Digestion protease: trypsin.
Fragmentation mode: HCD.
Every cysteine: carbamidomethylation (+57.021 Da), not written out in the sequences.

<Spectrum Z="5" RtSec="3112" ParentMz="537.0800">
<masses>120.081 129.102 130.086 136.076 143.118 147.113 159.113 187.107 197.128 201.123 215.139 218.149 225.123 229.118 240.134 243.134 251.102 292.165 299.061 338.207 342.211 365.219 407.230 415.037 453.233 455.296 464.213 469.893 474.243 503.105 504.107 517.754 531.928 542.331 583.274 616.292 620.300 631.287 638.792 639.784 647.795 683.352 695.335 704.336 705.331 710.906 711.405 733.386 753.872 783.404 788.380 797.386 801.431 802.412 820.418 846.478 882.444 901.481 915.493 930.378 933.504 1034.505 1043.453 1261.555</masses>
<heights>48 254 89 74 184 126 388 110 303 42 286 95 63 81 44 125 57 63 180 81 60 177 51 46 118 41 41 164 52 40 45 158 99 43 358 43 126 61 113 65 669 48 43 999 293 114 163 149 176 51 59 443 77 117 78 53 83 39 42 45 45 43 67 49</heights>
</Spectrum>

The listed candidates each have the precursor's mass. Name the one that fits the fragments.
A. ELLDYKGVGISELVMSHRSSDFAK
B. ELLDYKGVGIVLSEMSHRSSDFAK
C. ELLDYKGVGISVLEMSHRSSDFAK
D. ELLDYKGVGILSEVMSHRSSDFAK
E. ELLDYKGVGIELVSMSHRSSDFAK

Choose C, ELLDYKGVGISVLEMSHRSSDFAK. In terms of matched b and y ions, the counts are 13 for A, 13 for B, 16 for C, 12 for D and 12 for E.

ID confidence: 99%
Peak labels:
704.34	y12^2+
647.80	y11^2+
797.39	y14^2+
159.11	int. SV-CO
583.27	y10^2+
215.14	a2
129.10	y1-H2O
365.22	y3
753.87	y13^2+
469.89	y12^3+
517.75	y9^2+
147.11	y1
243.13	b2
453.23	b4-H2O
638.79	y11-H2O^2+
187.11	int. SV
531.93	y14^3+
218.15	y2
130.09	y1-NH3
882.44	y16^2+
229.12	int. LD
338.21	b3-H2O
136.08	immonium Y
225.12	b2-H2O
292.17	int. YK
342.21	int. KGVG
788.38	y14-H2O^2+
474.24	y8^2+
120.08	immonium F
683.35	y19^3+
1034.51	y9
695.34	y12-H2O^2+
616.29	b5-H2O
201.12	y2-NH3
464.21	int. DYKG